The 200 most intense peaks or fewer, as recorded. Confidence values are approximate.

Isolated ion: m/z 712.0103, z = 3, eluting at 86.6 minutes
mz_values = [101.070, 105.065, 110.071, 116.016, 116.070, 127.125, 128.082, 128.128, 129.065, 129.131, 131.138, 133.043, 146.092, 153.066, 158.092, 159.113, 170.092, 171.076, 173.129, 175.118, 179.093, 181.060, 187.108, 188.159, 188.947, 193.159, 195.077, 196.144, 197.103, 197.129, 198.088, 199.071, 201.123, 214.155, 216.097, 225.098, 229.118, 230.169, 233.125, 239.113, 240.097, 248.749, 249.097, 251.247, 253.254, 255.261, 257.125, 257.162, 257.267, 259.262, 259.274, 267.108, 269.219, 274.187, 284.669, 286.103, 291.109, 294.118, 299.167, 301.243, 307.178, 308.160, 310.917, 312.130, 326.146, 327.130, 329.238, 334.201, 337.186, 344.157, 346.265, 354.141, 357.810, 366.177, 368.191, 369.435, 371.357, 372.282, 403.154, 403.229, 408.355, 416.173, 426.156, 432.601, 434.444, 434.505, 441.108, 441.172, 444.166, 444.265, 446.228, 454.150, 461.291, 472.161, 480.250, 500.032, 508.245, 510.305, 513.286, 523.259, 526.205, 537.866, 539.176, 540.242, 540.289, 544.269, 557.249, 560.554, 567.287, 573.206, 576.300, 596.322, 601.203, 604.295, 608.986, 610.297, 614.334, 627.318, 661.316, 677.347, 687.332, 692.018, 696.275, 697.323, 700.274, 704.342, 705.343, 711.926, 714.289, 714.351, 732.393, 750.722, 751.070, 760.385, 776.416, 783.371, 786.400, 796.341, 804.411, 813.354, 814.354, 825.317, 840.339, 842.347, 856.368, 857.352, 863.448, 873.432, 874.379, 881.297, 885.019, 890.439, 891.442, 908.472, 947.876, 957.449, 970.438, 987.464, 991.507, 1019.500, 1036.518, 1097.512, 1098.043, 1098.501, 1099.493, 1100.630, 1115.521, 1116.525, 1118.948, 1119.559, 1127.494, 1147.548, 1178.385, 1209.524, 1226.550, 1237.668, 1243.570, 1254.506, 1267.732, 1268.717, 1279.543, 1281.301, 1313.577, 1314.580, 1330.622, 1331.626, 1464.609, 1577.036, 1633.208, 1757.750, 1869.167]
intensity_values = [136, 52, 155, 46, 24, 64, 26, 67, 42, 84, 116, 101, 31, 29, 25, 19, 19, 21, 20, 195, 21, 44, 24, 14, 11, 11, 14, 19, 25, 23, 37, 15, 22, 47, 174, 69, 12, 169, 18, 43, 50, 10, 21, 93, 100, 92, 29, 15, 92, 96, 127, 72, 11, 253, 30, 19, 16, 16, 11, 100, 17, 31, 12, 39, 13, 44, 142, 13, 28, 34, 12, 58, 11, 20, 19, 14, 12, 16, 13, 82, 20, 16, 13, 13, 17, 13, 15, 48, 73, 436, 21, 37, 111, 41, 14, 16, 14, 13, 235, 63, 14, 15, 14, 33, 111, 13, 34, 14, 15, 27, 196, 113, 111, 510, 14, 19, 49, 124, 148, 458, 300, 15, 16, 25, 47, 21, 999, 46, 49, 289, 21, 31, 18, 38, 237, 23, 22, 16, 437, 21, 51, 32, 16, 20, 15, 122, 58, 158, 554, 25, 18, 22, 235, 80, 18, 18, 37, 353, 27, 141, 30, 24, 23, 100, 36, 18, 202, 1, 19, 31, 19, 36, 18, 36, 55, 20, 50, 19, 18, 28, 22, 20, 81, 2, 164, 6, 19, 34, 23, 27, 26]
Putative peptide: [TMT6plex]-VDC[Carbamidomethyl]TVSQQLC[Carbamidomethyl]SSHEVR (confidence 99%)
PTMs: a TMT 6/10/11-plex tag on the N-terminus, carbamidomethylation on C3 and carbamidomethylation on C10 | Error: -2.6 ppm | Share of listed intensity explained: 70% | Cleavages seen: 15 of 15 | Protein match: Thioredoxin domain-containing protein 5 (MGAL_10B041593, A0A8B6BT38) | Neutral mass: 2133.009 Da
Peak labels: 175.118: y1; 274.187: y2; 403.229: y3; 540.289: y4; 627.318: y5; 714.351: y6; 874.379: y7; 987.464: y8; 1115.521: y9; 1243.570: y10; 1330.622: y11; 329.238: b1; 444.265: b2; 604.295: b3; 705.343: b4; 804.411: b5; 891.442: b6; 1019.500: b7; 1147.548: b8; 158.092: y1-NH3; 257.162: y2-NH3; 523.259: y4-NH3; 610.297: y5-NH3; 697.323: y6-NH3; 856.368: y7-H2O; 857.352: y7-NH3; 970.438: y8-NH3; 1097.512: y9-H2O; 1098.501: y9-NH3; 1226.550: y10-NH3; 1313.577: y11-NH3; 687.332: b4-H2O; 786.400: b5-H2O; 873.432: b6-H2O; 301.243: a1; 576.300: a3; 677.347: a4; 776.416: a5; 863.448: a6; 991.507: a7; 1119.559: a8; 159.113: internal-VS-CO; 173.129: internal-TV-CO; 187.108: internal-VS; 197.103: internal-SH-CO; 198.088: internal-SQ-H2O; 201.123: internal-TV; 216.097: internal-SQ; 225.098: internal-SH; 229.118: internal-EV; 239.113: internal-HE-CO; 249.097: internal-HE-H2O; 257.125: internal-QQ; 267.108: internal-HE; 294.118: internal-SSH-H2O; 312.130: internal-SSH; 326.146: internal-SQQ-H2O; 344.157: internal-SQQ; 354.141: internal-SHE; 366.177: internal-HEV; 441.172: internal-SSHE; 472.161: internal-C[Carbamidomethyl]SSH; 101.070: imm(Q); 110.071: imm(H); 133.043: imm(C(cam)); 230.169: cleaved tag; 127.125: tag reporter; 128.128: tag reporter; 129.131: tag reporter; 131.138: tag reporter; 1116.525: y9 isotope; 1314.580: y11-NH3 isotope; 1331.626: y11 isotope

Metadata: The sample analysed here came from Mytilus galloprovincialis. Experimental condition: material: oocytes; multiplexed conditions: seawater control, DMSO 1.5 M, ethylene glycol 1.5 M, each cryoprotectant with flash freezing or monitored slow freezing; fraction: 5. Proteins were proteolysed with trypsin. Spectra from LTQ Orbitrap Elite.